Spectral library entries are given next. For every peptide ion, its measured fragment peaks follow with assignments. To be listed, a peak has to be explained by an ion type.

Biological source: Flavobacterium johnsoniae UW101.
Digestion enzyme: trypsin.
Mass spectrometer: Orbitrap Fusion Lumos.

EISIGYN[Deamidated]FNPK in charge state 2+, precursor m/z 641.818
1) 120.080/9 <immonium F>
2) 129.102/13 <y1-H2O>
3) 136.075/12 <immonium Y>
4) 147.112/7 <y1>
5) 173.128/31 <int(IS-CO)>
6) 193.096/6 <int(GY-CO)>
7) 201.122/7 <int(IS)>
8) 215.138/100 <a2>
9) 221.092/5 <int(GY)>
10) 225.122/14 <b2-H2O>
11) 226.154/7 <y2-H2O>
12) 243.133/14 <b2>
13) 244.165/43 <y2>
14) 258.144/4 <int(SIG)>
15) 312.155/29 <b3-H2O>
16) 330.165/9 <b3>
17) 336.118/3 <int(GYN[Deamidated])>
18) 341.181/13 <y3-NH3>
19) 358.208/21 <y3>
20) 377.145/7 <int(N[Deamidated]FN)>
21) 425.239/4 <b4-H2O>
22) 505.276/36 <y4>
23) 620.304/29 <y5>
24) 783.368/16 <y6>
25) 840.387/91 <y7>
26) 953.474/13 <y8>
27) 1040.503/48 <y9>
How sure: confident, 99%